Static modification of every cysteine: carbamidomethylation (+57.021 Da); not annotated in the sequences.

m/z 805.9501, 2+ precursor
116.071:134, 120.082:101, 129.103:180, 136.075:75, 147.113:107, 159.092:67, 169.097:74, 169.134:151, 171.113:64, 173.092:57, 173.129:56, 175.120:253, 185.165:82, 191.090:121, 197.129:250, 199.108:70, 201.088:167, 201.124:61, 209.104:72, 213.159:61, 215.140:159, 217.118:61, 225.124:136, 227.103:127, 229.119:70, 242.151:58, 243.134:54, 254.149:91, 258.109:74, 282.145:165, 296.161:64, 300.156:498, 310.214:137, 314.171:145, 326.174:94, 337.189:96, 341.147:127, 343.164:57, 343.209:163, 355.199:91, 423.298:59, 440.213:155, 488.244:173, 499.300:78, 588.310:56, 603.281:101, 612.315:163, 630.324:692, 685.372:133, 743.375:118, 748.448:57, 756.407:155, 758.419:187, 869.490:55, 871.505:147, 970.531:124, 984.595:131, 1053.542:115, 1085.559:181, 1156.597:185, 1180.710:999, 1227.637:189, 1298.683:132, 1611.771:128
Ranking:
* EIGMPVLLKPSAGGGGK, 99%
Elemental formula: C71H123N19O21S
Calculated mass: 1609.8862 Da
Error: -0.3 ppm
Bond coverage: 8 of 16
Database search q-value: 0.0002
Protein: biotin carboxylase (accA2, A0ABY3Z7D3)
Residues: 156-172
Species: Streptomyces rimosus
Annotated peaks:
* 147.113 = y1
* 630.324 = y8
* 758.419 = y9
* 871.505 = y10
* 984.595 = y11
* 1180.710 = y13
* 243.134 = b2
* 300.156 = b3
* 129.103 = y1-H2O
* 612.315 = y8-H2O
* 225.124 = b2-H2O
* 282.145 = b3-H2O
* 215.140 = a2
* 310.214 = internal-PVL
* 423.298 = internal-PVLL

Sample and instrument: Sample: Streptomyces rimosus subsp. rimosus. The sample: material: cells. The digestion used trypsin. The mass spectrometer used for acquisition was Q Exactive HF. Fragment peaks have been charge-reduced to 1+ wherever their charge could be determined.